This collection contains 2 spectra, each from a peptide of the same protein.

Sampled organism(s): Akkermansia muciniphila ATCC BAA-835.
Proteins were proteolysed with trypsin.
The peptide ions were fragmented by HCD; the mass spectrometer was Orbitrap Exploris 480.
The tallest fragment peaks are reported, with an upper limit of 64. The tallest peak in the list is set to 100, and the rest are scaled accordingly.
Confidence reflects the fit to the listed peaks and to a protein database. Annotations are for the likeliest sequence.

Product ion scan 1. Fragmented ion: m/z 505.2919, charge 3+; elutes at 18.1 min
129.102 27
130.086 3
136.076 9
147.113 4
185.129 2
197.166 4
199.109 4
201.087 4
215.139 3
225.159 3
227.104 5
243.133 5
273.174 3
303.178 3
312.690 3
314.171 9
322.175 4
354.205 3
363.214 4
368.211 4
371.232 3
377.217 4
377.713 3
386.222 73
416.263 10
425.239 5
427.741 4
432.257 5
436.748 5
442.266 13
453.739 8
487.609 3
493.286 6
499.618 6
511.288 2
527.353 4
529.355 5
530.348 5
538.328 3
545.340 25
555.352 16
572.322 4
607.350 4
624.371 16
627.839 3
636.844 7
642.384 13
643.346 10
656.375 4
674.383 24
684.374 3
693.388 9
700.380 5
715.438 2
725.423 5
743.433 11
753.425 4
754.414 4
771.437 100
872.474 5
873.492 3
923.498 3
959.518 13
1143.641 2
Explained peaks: 147.113 y1, 432.257 y3, 545.340 y4, 273.174 y4++, 674.383 y5, 771.437 y6, 386.222 y6++, 872.474 y7, 436.748 y7++, 959.518 y8, 1143.641 y10, 572.322 y10++, 636.844 y11++, 693.388 y12++, 371.232 b3, 442.266 b4, 555.352 b5, 642.384 b6, 743.433 b7, 684.374 b12++, 129.102 y1-H2O, 130.086 y1-NH3, 656.375 y5-H2O, 753.425 y6-H2O, 754.414 y6-NH3, 377.217 y6-H2O++, 377.713 y6-NH3++, 427.741 y7-H2O++, 627.839 y11-H2O++, 225.159 b2-NH3, 354.205 b3-NH3, 425.239 b4-NH3, 538.328 b5-NH3, 624.371 b6-H2O, 312.690 b6-H2O++, 725.423 b7-H2O, 363.214 b7-H2O++, 527.353 a5, 715.438 a7, 499.618 p-NH3+++, 185.129 AL internal, 199.109 TP internal, 201.087 EA internal, 215.139 LE-CO internal, 227.104 PE internal, 243.133 LE internal, 314.171 LEA internal
Peptide call: KLEALSTPELREK
Reliability: confident, 99%
Runners-up: none

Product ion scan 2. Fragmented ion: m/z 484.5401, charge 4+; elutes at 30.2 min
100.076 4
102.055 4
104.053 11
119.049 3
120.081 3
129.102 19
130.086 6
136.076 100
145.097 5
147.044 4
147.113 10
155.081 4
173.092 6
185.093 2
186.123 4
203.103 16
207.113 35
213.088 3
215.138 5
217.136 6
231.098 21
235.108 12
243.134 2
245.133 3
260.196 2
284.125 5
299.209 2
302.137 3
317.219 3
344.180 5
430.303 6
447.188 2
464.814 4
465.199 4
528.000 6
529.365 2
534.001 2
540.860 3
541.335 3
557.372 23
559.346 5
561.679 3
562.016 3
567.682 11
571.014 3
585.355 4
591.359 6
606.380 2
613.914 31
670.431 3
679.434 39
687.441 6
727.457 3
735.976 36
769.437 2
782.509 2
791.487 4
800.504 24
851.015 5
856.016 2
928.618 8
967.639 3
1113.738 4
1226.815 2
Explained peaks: 147.113 y1, 260.196 y2, 317.219 y3, 430.303 y4, 559.346 y5, 687.441 y6, 928.618 y8, 464.814 y8++, 1113.738 y10, 557.372 y10++, 1226.815 y11, 613.914 y11++, 679.434 y12++, 735.976 y13++, 800.504 y14++, 534.001 y14+++, 851.015 y15++, 567.682 y15+++, 591.359 y16+++, 235.108 b2, 465.199 b4, 129.102 y1-H2O, 130.086 y1-NH3, 299.209 y3-H2O, 541.335 y5-H2O, 782.509 y7-H2O, 670.431 y12-H2O++, 727.457 y13-NH3++, 791.487 y14-H2O++, 447.188 b4-H2O, 207.113 a2, 145.097 AT-CO internal, 155.081 AT-H2O internal, 173.092 AT internal, 186.123 GK internal, 203.103 TE-CO internal, 213.088 TE-H2O internal, 215.138 EI-CO internal, 217.136 IM-CO internal, 231.098 TE internal, 243.134 EI internal, 245.133 IM internal, 284.125 ATE-H2O internal, 302.137 ATE internal, 344.180 TEI internal, 102.055 immonium E, 104.053 immonium M, 136.076 immonium Y
Peptide call: YATEIMLGKKLKELGLK
Reliability: confident, 99%
Runners-up: none

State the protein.
Carbamoyl phosphate synthase large chain (carB, B2UPH5).

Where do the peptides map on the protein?
KLEALSTPELREK (411-423), YATEIMLGKKLKELGLK (857-873).

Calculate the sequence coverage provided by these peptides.
Residues covered: 30; residues in the protein: 1064; coverage: 3%.